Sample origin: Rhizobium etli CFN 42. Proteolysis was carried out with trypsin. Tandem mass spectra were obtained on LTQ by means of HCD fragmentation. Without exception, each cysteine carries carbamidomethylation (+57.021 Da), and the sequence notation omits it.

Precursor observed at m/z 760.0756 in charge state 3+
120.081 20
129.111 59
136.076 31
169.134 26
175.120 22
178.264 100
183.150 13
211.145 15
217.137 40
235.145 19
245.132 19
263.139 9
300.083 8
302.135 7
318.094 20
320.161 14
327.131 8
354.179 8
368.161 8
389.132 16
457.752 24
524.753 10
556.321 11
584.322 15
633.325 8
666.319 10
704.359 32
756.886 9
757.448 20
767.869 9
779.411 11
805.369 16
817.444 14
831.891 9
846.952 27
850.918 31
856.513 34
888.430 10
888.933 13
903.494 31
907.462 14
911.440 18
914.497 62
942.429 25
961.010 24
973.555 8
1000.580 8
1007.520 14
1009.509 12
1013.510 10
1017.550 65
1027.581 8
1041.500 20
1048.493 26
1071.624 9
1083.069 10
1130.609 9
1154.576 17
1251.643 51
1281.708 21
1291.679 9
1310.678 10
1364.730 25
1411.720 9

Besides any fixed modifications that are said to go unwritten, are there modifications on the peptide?
The answer is no.

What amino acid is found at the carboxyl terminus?
Arginine (R)

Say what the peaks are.
y_1 (175.120) | y_5 (633.325) | y_6 (704.359) | y_7 (817.444) | y_8 (914.497) | y_8++ (457.752) | y_9 (1027.581) | y_15++ (846.952) | y_16++ (903.494) | y_17++ (961.010) | y_18++ (1017.550) | y_19++ (1083.069) | b_2 (245.132) | b_11 (1251.643) | b_12 (1364.730) | a_2 (217.137) | internal PRPAED (666.319)

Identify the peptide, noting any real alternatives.
LMLDLPRPAEDIPIAESLER
Confidence in the match: secure, 99%
Other contenders: none
Apparently also in the isolation window: VYGFLGMTTGVIVHGLSDEER (3+, m/z 760.72): b_2 (263.139) | b_3 (320.161) | y_7 (805.369) | y_8 (942.429) | y_9 (1041.500) | y_10 (1154.576) | y_12 (1310.678) | y_13 (1411.720)